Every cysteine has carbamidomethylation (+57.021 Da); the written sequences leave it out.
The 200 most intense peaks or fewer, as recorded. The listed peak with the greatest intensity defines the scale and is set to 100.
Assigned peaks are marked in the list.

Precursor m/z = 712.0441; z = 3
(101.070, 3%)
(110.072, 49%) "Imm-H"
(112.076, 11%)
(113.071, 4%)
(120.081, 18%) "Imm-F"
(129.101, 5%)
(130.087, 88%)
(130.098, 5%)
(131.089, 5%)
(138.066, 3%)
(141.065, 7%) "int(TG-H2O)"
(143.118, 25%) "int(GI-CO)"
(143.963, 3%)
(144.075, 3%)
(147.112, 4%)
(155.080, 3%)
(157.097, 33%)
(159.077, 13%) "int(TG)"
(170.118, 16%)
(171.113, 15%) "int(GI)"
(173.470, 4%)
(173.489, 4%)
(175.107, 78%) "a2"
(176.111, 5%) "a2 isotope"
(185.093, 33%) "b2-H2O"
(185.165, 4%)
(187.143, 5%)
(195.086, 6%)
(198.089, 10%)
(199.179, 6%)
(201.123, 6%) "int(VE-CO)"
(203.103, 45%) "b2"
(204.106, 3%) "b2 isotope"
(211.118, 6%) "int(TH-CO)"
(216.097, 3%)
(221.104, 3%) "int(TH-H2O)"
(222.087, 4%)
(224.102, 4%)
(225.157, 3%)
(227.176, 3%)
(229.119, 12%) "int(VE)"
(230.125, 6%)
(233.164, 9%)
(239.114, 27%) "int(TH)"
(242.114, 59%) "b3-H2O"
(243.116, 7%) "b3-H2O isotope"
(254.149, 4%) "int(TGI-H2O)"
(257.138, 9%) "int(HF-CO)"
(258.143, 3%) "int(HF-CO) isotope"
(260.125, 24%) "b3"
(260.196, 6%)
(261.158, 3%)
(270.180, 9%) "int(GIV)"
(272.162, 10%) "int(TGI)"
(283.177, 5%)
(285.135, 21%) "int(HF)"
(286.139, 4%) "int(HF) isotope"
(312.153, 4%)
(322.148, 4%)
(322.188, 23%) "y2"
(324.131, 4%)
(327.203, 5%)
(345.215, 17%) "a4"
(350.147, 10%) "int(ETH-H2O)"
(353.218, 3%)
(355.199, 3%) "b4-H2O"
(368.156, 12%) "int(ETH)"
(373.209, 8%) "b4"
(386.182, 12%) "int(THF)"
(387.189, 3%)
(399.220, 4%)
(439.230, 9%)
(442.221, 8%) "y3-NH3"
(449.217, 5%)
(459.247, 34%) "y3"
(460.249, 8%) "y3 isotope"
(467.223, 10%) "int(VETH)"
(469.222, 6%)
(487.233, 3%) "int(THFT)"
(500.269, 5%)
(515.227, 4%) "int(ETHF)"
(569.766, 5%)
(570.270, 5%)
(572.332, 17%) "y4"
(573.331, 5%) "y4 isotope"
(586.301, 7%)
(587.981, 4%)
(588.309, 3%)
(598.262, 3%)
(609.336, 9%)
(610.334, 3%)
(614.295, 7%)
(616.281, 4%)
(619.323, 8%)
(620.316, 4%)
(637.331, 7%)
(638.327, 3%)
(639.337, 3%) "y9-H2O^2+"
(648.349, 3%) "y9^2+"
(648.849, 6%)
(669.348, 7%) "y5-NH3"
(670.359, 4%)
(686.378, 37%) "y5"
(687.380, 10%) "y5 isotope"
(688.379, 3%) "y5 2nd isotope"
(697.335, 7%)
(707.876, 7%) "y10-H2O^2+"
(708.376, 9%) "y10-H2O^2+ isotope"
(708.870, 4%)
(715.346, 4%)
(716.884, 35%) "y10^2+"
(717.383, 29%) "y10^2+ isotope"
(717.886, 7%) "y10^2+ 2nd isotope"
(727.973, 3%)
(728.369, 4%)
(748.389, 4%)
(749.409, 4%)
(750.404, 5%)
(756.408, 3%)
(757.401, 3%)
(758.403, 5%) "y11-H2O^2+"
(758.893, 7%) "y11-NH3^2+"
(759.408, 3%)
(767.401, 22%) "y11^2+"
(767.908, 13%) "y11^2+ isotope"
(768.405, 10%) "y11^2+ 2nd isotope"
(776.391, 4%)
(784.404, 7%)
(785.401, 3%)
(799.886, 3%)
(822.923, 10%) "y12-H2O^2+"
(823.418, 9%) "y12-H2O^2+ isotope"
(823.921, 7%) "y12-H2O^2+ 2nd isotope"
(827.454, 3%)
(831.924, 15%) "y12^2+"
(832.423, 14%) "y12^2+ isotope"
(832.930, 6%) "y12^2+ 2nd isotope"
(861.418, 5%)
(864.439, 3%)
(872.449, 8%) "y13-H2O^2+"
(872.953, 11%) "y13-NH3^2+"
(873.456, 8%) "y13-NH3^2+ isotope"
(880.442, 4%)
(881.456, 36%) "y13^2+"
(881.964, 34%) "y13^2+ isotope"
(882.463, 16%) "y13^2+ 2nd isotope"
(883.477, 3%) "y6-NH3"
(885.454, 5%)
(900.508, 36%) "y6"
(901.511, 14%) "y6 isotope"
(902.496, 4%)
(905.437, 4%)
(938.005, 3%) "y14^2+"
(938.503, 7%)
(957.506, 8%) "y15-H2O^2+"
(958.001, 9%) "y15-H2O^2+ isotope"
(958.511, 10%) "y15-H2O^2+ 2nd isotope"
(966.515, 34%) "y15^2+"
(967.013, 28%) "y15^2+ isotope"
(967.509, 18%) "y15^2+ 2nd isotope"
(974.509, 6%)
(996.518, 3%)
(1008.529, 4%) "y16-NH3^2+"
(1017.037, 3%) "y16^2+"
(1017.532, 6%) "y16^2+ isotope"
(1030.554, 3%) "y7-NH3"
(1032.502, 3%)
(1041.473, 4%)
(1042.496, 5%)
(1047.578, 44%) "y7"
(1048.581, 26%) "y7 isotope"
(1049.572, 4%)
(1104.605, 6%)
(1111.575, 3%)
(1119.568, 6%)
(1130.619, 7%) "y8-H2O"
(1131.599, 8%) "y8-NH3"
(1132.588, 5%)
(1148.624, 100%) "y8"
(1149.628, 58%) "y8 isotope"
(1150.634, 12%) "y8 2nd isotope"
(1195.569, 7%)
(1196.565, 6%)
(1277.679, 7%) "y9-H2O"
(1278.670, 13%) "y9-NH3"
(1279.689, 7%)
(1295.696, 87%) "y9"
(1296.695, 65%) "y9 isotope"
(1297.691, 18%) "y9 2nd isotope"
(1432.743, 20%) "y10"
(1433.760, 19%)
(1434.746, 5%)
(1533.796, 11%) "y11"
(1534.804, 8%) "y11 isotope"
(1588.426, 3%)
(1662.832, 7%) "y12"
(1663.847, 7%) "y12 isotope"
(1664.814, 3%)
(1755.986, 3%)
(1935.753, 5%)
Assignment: TTGIVETHFTFK(hib)NLHFR
Match probability: 90%
Modifications: hydroxyisobutyrylation on K12 | Molecular formula: C99H148N26O27 | Monoisotopic mass: 2133.1007 Da | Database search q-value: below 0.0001 | Organism: Mus musculus | Neutral mass: 2133.110 Da | Order not fixed by the main ion series: F16-R17

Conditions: The sample derives from Mus musculus. The peptides come from proteins digested with trypsin. Setup: Q Exactive Plus, HCD.